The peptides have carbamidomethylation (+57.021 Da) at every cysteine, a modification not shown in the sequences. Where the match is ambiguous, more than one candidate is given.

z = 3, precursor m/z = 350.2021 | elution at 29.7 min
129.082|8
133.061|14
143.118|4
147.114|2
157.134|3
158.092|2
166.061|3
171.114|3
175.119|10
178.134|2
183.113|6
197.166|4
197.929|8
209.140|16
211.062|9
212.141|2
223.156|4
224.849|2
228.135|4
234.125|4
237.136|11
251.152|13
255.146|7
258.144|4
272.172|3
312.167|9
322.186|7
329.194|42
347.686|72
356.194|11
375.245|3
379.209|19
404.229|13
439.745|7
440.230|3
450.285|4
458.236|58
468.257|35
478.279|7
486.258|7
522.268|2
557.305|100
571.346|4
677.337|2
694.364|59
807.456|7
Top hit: LGALHVEGPR - secure, 99%
PTMs: none | Explained intensity: 82% | Source protein: UbiH/COQ6 monooxygenase family (BruAb1_1875, Q57AZ7) | Location: 266-275 | Observed mass: 1047.584 Da | Residues the ladder does not order: none
Annotated peaks: 143.118 a2; 158.092 y1-NH3; 171.114 b2; 175.119 y1; 209.140 HV-CO internal; 223.156 LH-CO internal; 237.136 HV internal; 251.152 LH internal; 255.146 y2-NH3; 272.172 y2; 312.167 y3-NH3; 322.186 ALH internal; 329.194 y3; 347.686 y6 2+; 379.209 GALH internal; 404.229 y7 2+; 439.745 y8 2+; 440.230 y4-H2O; 458.236 y4; 468.257 y9 2+; 557.305 y5; 677.337 y6-NH3; 694.364 y6; 807.456 y7

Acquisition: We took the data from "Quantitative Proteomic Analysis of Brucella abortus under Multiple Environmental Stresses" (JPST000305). organism=Brucella abortus. Recorded for this sample: strain: 104-M; material: cells. The protease here was trypsin. The instrument was Q Exactive.